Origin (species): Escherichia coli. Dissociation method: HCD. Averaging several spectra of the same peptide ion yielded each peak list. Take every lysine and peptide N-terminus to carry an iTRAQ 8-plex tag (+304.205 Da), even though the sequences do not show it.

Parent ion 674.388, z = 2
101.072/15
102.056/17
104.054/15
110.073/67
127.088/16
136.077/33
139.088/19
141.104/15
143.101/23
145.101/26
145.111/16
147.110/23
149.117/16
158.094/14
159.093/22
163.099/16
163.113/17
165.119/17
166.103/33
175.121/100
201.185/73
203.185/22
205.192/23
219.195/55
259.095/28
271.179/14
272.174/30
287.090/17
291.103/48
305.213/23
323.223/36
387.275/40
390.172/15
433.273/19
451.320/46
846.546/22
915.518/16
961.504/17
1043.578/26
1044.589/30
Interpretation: QNWLDVIR
Estimated probability: 0.90
Modified residues: only the fixed ones; Elemental formula: C54[13C]7H98N17[15N]O16; Intensity explained: 30%; Source protein: Uncharacterized protein YjjU (yjjU, P39407); Organism: Escherichia coli
Peaks accounted for:
101.072  imm Q
158.094  y1-NH3
159.093  imm W
175.121  y1
271.179  y2-NH3
305.213  tag ion
387.275  y3
433.273  b1
915.518  y7
961.504  b5
1043.578  b6-NH3
1044.589  b6-NH3 iso1